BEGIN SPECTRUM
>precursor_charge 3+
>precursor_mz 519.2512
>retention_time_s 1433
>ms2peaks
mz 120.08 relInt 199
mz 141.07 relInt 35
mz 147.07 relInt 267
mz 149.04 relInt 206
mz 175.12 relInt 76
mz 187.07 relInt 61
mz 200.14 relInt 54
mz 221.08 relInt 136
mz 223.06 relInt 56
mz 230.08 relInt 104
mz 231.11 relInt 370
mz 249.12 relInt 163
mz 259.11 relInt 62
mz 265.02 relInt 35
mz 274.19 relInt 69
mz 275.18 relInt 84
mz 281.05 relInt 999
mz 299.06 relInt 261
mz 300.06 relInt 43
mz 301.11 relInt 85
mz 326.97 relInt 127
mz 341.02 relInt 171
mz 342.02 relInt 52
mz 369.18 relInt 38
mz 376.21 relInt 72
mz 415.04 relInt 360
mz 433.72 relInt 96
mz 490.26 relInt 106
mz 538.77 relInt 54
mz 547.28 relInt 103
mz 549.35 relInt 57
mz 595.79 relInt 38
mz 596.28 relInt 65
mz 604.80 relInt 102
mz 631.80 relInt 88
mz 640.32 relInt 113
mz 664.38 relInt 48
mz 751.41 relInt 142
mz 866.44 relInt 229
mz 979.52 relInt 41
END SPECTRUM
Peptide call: EFADNLDSDFKVR, 0.99
Modifications: none
Calculated mass: 1554.7314 Da
Precursor mass error: +0.2 ppm
Share of listed intensity explained: 38%
Taxon: Escherichia coli
Residues the ladder does not order: E1-F2, F10-K11
Peak assignments:
ion	m/z
imm F	120.08
y1	175.12
a2	249.12
b2-H2O	259.11
y2	274.19
y4++	275.18
int. ADN	301.11
y6++	376.21
y7++	433.72
y8++	490.26
y9-NH3++	538.77
y9++	547.28
y4	549.35
y10-H2O++	595.79
y10-NH3++	596.28
y10++	604.80
y11-NH3++	631.80
y11++	640.32
y5	664.38
y6	751.41
y7	866.44
y8	979.52

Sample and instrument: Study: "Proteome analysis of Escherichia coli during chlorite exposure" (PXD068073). Organism of origin: Escherichia coli. The protease used was trypsin. MS instrument: Orbitrap Astral.